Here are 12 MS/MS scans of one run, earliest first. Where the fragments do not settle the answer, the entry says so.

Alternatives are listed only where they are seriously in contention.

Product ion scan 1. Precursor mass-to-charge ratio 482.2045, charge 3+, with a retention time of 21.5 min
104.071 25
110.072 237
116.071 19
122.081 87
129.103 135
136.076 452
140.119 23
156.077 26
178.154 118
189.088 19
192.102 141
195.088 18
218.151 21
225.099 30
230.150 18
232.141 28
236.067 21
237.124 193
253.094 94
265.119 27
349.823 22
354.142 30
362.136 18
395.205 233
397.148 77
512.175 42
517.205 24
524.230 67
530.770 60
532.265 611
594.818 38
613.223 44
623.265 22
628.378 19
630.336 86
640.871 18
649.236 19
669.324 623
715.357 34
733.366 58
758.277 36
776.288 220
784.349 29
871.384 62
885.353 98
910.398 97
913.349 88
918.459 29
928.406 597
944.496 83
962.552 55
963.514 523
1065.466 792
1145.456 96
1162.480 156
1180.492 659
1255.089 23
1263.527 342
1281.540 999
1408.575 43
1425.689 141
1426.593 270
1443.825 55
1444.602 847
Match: YTDHGSDHHYRG
Posterior probability: 99%
Measured neutral mass: 1443.592 Da
Peaks accounted for:
- 110.072: imm. H
- 136.076: imm. Y
- 195.088: HG internal
- 225.099: DH-28 internal
- 232.141: y2
- 237.124: a2
- 253.094: DH internal
- 265.119: b2
- 354.142: TDH internal
- 362.136: b3-18
- 395.205: y3
- 397.148: DHGS internal
- 517.205: b4
- 524.230: y9-18^2
- 532.265: y4
- 669.324: y5
- 758.277: b7-18
- 776.288: b7
- 784.349: y6
- 871.384: y7
- 885.353: a8
- 910.398: y8-18
- 913.349: b8
- 928.406: y8
- 1065.466: y9
- 1162.480: y10-18
- 1180.492: y10
- 1263.527: y11-18
- 1281.540: y11
- 1444.602: precursor

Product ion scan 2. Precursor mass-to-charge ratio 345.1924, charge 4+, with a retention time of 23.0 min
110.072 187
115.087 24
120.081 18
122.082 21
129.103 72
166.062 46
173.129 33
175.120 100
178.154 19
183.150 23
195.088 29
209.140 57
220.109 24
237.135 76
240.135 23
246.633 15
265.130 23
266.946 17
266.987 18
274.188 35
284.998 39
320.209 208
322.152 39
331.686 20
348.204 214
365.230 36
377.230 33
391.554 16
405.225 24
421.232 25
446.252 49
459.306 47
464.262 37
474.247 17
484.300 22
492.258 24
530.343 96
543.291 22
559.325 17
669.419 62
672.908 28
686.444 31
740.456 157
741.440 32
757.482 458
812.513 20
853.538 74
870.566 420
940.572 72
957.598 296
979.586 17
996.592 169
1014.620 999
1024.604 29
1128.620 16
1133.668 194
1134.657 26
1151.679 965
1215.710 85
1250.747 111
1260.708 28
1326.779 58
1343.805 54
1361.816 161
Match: unassigned
Measured neutral mass: 1376.740 Da

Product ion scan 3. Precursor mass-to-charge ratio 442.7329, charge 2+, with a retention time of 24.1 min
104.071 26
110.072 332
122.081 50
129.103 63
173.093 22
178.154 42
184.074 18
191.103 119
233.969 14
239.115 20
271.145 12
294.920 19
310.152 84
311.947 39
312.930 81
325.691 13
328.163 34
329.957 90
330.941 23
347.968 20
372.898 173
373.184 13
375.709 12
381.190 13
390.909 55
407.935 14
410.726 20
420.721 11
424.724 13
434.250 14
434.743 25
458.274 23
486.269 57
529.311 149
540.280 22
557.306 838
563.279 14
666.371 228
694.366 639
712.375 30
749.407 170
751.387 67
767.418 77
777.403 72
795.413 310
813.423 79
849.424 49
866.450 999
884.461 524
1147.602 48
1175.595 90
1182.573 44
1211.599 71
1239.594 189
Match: RESLAHTA
Posterior probability: 98%
Measured neutral mass: 883.451 Da
Peaks accounted for:
- 110.072: imm. H
- 173.093: y2-18
- 191.103: y2
- 239.115: HT internal
- 310.152: y3-18
- 328.163: y3
- 373.184: b3
- 381.190: y4-18
- 458.274: a4
- 486.269: b4
- 529.311: a5
- 540.280: b5-17
- 557.306: b5
- 666.371: a6
- 694.366: b6
- 767.418: a7
- 777.403: b7-18
- 795.413: b7
- 884.461: precursor

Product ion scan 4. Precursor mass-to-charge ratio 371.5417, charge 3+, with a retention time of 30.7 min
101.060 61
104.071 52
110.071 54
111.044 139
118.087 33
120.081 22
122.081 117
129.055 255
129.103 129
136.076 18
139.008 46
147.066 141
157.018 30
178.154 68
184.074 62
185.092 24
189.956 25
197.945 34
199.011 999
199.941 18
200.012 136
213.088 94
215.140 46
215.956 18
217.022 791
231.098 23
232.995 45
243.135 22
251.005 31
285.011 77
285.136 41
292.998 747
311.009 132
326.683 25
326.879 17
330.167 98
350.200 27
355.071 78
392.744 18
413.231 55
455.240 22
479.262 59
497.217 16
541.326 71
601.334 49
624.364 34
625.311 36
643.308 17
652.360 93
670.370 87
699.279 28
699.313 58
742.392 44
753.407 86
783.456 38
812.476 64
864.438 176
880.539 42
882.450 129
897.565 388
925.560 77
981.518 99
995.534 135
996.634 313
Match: IEKKFHPDV
Posterior probability: 90%
Measured neutral mass: 1111.603 Da
Peaks accounted for:
- 110.071: imm. H
- 118.087: y1
- 120.081: imm. F
- 215.140: a2
- 243.135: b2
- 330.167: y3
- 742.392: y6
- 783.456: b6
- 981.518: y8-18
- 995.534: b8

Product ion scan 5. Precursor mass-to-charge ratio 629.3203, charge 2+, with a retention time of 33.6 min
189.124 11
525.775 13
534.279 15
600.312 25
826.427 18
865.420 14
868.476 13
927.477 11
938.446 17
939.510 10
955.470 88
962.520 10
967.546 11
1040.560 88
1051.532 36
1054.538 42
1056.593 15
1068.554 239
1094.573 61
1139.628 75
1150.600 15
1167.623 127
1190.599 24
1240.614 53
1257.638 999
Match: RSLGYTGARNY
Posterior probability: 55%
Measured neutral mass: 1256.626 Da
Peaks accounted for:
- 962.520: b9
- 1257.638: precursor

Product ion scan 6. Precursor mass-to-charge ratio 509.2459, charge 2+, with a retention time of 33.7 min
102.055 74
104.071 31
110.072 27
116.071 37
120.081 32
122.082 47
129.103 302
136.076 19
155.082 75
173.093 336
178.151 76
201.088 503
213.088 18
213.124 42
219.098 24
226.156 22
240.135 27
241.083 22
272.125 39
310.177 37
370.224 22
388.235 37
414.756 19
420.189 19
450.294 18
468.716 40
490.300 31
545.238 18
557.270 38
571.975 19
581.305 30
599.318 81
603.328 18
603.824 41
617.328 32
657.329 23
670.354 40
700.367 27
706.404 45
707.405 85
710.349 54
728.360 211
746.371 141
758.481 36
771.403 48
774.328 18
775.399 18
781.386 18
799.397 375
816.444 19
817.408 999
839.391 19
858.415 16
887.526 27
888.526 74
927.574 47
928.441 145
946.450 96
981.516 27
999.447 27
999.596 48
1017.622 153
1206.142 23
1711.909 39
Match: AEAERLEEA
Posterior probability: 99%
Measured neutral mass: 1016.477 Da
Peaks accounted for:
- 102.055: imm. E
- 173.093: a2
- 201.088: b2
- 219.098: y2
- 272.125: b3
- 557.270: b5
- 599.318: y5-18
- 617.328: y5
- 670.354: b6
- 728.360: y6-18
- 746.371: y6
- 771.403: a7
- 781.386: b7-18
- 799.397: b7
- 817.408: y7
- 928.441: b8
- 946.450: y8

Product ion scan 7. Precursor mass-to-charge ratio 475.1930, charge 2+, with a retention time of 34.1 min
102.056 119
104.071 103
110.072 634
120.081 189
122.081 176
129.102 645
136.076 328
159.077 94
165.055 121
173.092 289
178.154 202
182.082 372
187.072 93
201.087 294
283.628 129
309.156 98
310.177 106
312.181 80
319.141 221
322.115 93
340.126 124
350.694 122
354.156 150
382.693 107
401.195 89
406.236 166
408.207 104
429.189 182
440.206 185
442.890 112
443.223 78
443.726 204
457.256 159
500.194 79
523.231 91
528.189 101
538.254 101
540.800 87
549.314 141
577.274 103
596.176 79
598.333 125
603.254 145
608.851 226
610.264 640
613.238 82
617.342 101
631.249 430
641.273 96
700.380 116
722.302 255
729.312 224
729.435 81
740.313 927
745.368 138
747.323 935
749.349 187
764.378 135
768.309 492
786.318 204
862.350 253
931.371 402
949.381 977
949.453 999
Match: SDHSGFHY
Posterior probability: 99%
Measured neutral mass: 948.371 Da
Peaks accounted for:
- 110.072: imm. H
- 120.081: imm. F
- 136.076: imm. Y
- 182.082: y1
- 319.141: y2
- 322.115: b3-18
- 340.126: b3
- 429.189: HSGF internal
- 523.231: y4
- 603.254: a6
- 610.264: y5
- 613.238: b6-18
- 631.249: b6
- 729.312: y6-18
- 740.313: a7
- 747.323: y6
- 768.309: b7
- 862.350: y7
- 949.381: precursor

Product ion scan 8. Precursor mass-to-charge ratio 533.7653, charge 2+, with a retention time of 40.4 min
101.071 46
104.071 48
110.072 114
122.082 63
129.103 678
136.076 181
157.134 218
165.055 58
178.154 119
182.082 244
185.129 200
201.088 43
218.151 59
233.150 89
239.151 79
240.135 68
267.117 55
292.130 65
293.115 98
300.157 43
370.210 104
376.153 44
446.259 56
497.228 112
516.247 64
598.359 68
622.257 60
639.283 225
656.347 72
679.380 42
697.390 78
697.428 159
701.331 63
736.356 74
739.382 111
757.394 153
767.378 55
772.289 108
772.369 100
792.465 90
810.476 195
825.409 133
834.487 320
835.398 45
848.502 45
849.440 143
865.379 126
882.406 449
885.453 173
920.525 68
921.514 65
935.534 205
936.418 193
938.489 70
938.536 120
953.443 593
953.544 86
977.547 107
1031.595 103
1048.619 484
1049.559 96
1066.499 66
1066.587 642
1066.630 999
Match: IADKPMTQY
Posterior probability: 99%
Measured neutral mass: 1065.516 Da
Peaks accounted for:
- 101.071: imm. Q
- 136.076: imm. Y
- 157.134: a2
- 182.082: y1
- 185.129: b2
- 292.130: y2-18
- 293.115: y2-17
- 300.157: b3
- 622.257: y5-17
- 639.283: y5
- 656.347: b6
- 739.382: b7-18
- 757.394: b7
- 767.378: y6
- 865.379: y7-17
- 882.406: y7
- 885.453: b8
- 936.418: y8-17
- 953.443: y8

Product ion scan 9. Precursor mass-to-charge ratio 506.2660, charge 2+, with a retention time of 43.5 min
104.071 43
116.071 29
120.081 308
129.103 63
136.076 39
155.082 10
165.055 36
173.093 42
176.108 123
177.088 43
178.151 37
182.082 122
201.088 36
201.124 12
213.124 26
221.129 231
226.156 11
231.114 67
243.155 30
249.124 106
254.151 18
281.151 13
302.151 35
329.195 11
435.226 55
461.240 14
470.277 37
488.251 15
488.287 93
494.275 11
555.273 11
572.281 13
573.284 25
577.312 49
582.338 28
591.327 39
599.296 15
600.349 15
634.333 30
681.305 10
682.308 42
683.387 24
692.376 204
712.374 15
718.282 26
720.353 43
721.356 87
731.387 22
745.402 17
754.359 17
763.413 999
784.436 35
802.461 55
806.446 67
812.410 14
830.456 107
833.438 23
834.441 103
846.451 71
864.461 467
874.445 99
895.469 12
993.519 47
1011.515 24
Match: FTATRPGVY
Posterior probability: 99%
Measured neutral mass: 1010.517 Da
Peaks accounted for:
- 120.081: imm. F
- 136.076: imm. Y
- 155.082: PG internal
- 173.093: TA internal
- 182.082: y1
- 221.129: a2
- 231.114: b2-18
- 249.124: b2
- 254.151: PGV internal
- 281.151: y2
- 302.151: b3-18
- 329.195: ATR internal
- 435.226: y4
- 577.312: b5
- 591.327: y5
- 692.376: y6
- 731.387: b7
- 745.402: y7-18
- 763.413: y7
- 802.461: a8
- 830.456: b8
- 846.451: y8-18
- 864.461: y8

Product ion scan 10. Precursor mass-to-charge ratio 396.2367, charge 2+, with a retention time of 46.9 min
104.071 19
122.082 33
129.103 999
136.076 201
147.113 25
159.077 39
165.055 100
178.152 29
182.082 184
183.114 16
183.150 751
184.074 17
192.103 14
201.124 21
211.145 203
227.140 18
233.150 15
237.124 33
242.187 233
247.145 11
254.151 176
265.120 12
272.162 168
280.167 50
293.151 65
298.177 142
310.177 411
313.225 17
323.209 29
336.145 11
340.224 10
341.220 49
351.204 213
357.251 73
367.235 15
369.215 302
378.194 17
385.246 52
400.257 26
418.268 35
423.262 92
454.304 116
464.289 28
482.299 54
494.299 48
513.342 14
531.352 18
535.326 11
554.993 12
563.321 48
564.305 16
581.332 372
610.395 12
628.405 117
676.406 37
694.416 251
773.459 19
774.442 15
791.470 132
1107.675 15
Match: PLSALKY
Posterior probability: 90%
Measured neutral mass: 790.459 Da
Peaks accounted for:
- 136.076: imm. Y
- 159.077: SA internal
- 182.082: y1
- 183.114: LS-18 internal
- 183.150: a2
- 201.124: LS internal
- 211.145: b2
- 242.187: LK internal
- 254.151: LSA-18 internal
- 272.162: LSA internal
- 280.167: b3-18
- 293.151: y2-17
- 298.177: b3
- 310.177: y2
- 313.225: ALK internal
- 341.220: a4
- 351.204: b4-18
- 369.215: b4
- 385.246: LSAL internal
- 400.257: SALK internal
- 423.262: y3
- 454.304: a5
- 464.289: b5-18
- 482.299: b5
- 494.299: y4
- 563.321: y5-18
- 564.305: y5-17
- 581.332: y5
- 610.395: b6
- 676.406: y6-18
- 694.416: y6
- 791.470: precursor

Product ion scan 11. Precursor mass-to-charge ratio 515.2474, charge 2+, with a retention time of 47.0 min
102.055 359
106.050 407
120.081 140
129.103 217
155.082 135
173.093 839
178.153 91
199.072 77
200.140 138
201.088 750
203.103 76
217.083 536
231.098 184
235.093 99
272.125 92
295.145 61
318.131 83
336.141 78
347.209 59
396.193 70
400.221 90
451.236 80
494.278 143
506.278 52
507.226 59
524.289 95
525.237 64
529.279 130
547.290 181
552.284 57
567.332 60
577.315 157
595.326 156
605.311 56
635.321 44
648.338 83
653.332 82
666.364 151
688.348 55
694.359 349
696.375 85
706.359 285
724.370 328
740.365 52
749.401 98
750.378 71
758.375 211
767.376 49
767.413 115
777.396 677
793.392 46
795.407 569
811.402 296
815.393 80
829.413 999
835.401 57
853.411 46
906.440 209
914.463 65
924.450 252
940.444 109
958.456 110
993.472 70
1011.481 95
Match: AEAKFFTES
Posterior probability: 99%
Measured neutral mass: 1028.480 Da
Peaks accounted for:
- 102.055: imm. E
- 106.050: y1
- 120.081: imm. F
- 173.093: a2
- 200.140: AK internal
- 201.088: b2
- 203.103: TE-28 internal
- 217.083: y2-18
- 231.098: TE internal
- 235.093: y2
- 272.125: b3
- 295.145: FF internal
- 318.131: y3-18
- 336.141: y3
- 347.209: AKF internal
- 396.193: FFT internal
- 400.221: b4
- 494.278: AKFF internal
- 524.289: KFFT internal
- 525.237: FFTE internal
- 529.279: b5-18
- 547.290: b5
- 666.364: a6
- 694.359: b6
- 740.365: y6-18
- 758.375: y6
- 767.413: a7
- 777.396: b7-18
- 795.407: b7
- 811.402: y7-18
- 829.413: y7
- 906.440: b8-18
- 924.450: b8
- 940.444: y8-18
- 958.456: y8

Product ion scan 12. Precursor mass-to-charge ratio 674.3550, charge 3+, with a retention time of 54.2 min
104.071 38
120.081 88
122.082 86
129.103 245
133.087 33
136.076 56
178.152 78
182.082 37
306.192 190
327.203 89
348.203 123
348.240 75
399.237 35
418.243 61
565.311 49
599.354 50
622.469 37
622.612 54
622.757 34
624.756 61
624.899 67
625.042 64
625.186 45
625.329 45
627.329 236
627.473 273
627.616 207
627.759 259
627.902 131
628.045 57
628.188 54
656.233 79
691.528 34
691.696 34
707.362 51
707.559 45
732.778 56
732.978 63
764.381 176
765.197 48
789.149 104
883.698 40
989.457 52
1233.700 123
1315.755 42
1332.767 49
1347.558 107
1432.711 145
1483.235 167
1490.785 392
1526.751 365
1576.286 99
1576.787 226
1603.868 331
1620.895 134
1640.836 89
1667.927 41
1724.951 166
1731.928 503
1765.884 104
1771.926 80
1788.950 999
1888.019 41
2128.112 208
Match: AKDVKFGADARALM[Oxidation]LQGVD
Posterior probability: 35%
Measured neutral mass: 2020.043 Da
Peaks accounted for:
- 120.081: imm. F
- 1490.785: b14
- 1603.868: b15
- 1667.927: b16-64
- 1724.951: b17-64
- 1731.928: b16
- 1771.926: b17-17
- 1788.950: b17
- 1888.019: b18

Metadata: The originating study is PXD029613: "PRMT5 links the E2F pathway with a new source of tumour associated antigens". Material from Homo sapiens was analysed. The sample: strain: HCT116; material: colon cancer cells. Which protease was used? None; the peptides were measured undigested. What were the spectra measured on? Orbitrap Fusion Lumos.